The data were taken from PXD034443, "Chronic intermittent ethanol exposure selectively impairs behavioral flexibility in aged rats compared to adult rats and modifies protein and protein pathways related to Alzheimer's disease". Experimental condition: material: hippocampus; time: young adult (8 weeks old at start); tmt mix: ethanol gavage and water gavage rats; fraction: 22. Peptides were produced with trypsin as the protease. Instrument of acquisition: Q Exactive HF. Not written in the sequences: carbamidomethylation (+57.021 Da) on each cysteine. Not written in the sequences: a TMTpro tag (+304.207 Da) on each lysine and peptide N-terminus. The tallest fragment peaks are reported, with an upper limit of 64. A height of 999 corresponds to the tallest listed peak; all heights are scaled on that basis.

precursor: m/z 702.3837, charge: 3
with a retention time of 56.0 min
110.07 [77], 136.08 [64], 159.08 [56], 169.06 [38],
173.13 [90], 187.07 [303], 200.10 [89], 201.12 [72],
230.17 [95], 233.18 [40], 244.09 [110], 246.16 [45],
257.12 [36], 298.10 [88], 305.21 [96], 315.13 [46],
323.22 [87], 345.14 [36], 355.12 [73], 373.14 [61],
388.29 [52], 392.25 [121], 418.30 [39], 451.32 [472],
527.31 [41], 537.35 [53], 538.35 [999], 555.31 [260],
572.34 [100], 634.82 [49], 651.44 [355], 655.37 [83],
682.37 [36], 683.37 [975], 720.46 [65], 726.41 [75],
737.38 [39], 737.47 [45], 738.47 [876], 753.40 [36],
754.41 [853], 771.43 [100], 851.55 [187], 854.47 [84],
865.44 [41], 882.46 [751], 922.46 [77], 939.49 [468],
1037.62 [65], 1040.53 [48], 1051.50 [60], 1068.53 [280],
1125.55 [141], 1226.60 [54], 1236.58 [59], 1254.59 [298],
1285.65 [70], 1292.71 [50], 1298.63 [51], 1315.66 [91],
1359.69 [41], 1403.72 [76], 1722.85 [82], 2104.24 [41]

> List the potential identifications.
SYQAQGEGEISLSK [99%]

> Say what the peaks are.
* 451.32 = y(1) +K
* 538.35 = y(2) +S
* 651.44 = y(3) +L
* 738.47 = y(4) +S
* 851.55 = y(5) +I
* 1037.62 = y(7) +GE
* 392.25 = b(1) +S
* 555.31 = b(2) +Y
* 683.37 = b(3) +Q
* 754.41 = b(4) +A
* 882.46 = b(5) +Q
* 939.49 = b(6) +G
* 1068.53 = b(7) +E
* 1125.55 = b(8) +G
* 1254.59 = b(9) +E
* 720.46 = y(4)-H2O
* 737.38 = b(4)-NH3
* 865.44 = b(5)-NH3
* 922.46 = b(6)-NH3
* 1051.50 = b(7)-NH3
* 1236.58 = b(9)-H2O
* 527.31 = a(2)
* 655.37 = a(3)
* 726.41 = a(4)
* 854.47 = a(5)
* 1040.53 = a(7)
* 1226.60 = a(9)
* 159.08 = GE-CO internal
* 169.06 = GE-H2O internal
* 173.13 = IS-CO internal
* 187.07 = GE internal
* 200.10 = QA internal
* 201.12 = IS internal
* 244.09 = GEG internal
* 257.12 = AQG internal
* 315.13 = QGE internal
* 373.14 = GEGE internal
* 136.08 = Imm-Y
* 305.21 = whole tag

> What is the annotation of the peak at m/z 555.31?
m/z 555.31 represents b(2), namely the first 2 residues (SY), charge 1+.

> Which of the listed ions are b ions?
b1, b2, b3, b4, b5, b6, b7, b8 and b9.

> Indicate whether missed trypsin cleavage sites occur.
Missed cleavages: none.